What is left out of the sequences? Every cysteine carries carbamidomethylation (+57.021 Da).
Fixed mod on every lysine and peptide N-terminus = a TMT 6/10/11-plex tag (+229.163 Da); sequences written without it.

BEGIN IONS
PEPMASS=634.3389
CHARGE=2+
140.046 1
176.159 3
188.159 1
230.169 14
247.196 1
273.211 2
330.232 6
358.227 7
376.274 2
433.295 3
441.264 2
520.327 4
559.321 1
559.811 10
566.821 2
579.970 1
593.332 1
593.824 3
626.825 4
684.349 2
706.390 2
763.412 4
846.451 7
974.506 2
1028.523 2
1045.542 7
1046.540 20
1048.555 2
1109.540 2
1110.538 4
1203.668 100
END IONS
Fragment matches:
y1 +K	376.274
y2 +G	433.295
y3 +S	520.327
y5 +GE	706.390
y6 +G	763.412
b1 +Q	358.227
y7-CH4SO	846.451
b2-CH4SO	441.264
b5-CH4SO	684.349
a1	330.232
whole tag	230.169
Ranking:
* QM[Oxidation]GGESGK (prob. 90%)
Mods: oxidation on M2
Formula: C46[13C]8H92N12[15N]2O18S
Explained intensity: 23%
Backbone bonds with an ion: 6 of 7
Stretches of unproven order: G4-E5

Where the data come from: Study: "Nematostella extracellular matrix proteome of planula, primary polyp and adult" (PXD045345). The sample derives from Nematostella vectensis. Experimental condition: material: decellularized mesoglea (extracellular matrix). Protease for the digest: trypsin. The experiment used Q Exactive as its mass spectrometer.